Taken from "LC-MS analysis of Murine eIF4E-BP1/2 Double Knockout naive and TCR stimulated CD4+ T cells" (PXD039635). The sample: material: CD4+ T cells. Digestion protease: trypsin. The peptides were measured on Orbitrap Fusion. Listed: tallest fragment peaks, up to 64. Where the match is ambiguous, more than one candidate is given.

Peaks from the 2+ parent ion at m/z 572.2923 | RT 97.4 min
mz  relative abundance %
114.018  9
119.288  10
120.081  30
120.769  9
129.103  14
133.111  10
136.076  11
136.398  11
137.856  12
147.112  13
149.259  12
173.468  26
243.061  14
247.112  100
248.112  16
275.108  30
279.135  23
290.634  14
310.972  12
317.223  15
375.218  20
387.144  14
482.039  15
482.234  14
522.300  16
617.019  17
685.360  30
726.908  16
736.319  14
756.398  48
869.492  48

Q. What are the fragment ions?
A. 147.112 y1, 375.218 y3, 522.300 y4, 685.360 y5, 756.398 y6, 869.492 y7, 275.108 b2, 129.103 y1-H2O, 247.112 a2, 120.081 immonium F, 136.076 immonium Y

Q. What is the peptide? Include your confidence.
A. C[Carboxymethyl]LLAYFLDK (high)

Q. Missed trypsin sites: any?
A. None were missed.

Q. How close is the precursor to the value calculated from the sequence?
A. The m/z should be 572.2914 in theory, so the error is +1.6 ppm.

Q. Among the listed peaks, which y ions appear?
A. y1, y3, y4, y5, y6 and y7.

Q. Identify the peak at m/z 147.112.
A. m/z 147.112 is assigned as y1, that is, the last residue (K), charge 1+.